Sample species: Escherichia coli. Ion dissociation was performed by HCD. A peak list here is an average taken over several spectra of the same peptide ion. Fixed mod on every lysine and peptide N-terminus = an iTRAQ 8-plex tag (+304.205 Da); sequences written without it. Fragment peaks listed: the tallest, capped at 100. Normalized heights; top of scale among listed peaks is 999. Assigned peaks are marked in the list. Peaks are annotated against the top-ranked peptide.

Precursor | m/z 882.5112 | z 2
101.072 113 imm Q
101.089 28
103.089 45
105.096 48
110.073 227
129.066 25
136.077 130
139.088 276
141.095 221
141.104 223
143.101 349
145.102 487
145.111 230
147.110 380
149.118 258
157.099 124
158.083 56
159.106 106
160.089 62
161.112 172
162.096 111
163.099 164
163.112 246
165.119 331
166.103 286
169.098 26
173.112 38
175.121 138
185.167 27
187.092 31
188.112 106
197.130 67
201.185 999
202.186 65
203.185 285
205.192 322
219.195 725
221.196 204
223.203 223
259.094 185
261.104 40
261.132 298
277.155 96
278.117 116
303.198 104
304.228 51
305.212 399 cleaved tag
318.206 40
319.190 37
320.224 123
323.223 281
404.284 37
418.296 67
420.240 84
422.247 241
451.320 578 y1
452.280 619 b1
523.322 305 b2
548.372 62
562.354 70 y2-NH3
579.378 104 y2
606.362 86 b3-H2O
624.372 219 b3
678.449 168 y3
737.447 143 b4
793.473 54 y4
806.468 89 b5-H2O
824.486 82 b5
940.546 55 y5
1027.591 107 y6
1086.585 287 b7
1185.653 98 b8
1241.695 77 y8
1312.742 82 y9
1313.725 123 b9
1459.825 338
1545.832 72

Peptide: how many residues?
Number of residues: 10.

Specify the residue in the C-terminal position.
Lysine, i.e. K.

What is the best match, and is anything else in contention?
FATLSFDVQK - very high

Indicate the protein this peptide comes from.
Chromosome partition protein MukB (mukB, P22523), residues 801 to 810.

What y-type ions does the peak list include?
y1, y2, y3, y4, y5, y6, y8 and y9.

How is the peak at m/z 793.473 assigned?
m/z: 793.473 | Ion: y4 | Description: the last 4 residues (DVQK), charge 1+